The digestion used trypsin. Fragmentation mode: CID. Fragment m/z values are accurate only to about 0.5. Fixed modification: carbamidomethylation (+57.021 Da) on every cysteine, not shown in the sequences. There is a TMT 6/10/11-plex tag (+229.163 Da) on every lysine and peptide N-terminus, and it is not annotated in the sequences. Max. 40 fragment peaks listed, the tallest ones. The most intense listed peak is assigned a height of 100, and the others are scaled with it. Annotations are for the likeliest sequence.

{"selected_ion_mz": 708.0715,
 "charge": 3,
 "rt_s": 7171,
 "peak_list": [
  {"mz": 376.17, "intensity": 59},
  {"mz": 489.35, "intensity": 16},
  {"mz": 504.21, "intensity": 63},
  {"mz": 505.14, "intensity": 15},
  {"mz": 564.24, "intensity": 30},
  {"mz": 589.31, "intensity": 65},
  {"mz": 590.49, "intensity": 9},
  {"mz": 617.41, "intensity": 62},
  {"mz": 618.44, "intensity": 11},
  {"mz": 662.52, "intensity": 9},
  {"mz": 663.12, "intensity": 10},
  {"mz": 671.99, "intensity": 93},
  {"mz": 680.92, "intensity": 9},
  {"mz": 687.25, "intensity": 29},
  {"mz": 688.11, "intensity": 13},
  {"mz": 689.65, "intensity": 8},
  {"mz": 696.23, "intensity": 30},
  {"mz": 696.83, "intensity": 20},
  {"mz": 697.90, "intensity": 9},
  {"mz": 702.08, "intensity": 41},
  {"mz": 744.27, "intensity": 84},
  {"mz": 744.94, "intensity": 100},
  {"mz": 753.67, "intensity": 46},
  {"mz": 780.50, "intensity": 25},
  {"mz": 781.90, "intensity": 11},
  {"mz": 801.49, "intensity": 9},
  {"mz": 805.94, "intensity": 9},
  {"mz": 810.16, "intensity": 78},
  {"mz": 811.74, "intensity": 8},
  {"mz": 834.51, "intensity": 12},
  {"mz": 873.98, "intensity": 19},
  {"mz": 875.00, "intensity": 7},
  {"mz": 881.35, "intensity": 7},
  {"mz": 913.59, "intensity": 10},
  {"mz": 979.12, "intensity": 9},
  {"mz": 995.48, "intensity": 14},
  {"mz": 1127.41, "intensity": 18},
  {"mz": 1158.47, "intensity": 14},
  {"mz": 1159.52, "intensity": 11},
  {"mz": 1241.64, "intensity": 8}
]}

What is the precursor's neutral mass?
(m/z − 1.00728) × 3 = 2121.193 Da.

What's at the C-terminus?
K, that is, lysine.

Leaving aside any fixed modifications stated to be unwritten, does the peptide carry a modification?
Yes. Modification entry: oxidation on M1.

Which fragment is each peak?
| m/z | ion |
|---|---|
| 376.17 | y_1+ |
| 504.21 | y_2+ |
| 505.14 | y_2+ 13C |
| 564.24 | b_9++ |
| 589.31 | b_3+ |
| 590.49 | b_3+ 13C |
| 617.41 | y_3+ |
| 618.44 | y_3+ 13C |
| 671.99 | b_11++ |
| 702.08 | prec-H2O+++ |
| 744.27 | b_12-H2O++ |
| 753.67 | b_12++ |
| 780.50 | y_4+ |
| 810.16 | b_13++ |
| 873.98 | b_14++ or y_14++ |
| 881.35 | y_5+ |
| 913.59 | b_7+ |
| 995.48 | y_6+ |
| 1127.41 | b_9+ |
| 1241.64 | b_10+ |

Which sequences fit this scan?
M[+15.9949]VIPGGIDVNTYLQK 0.98

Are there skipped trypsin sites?
The peptide contains none.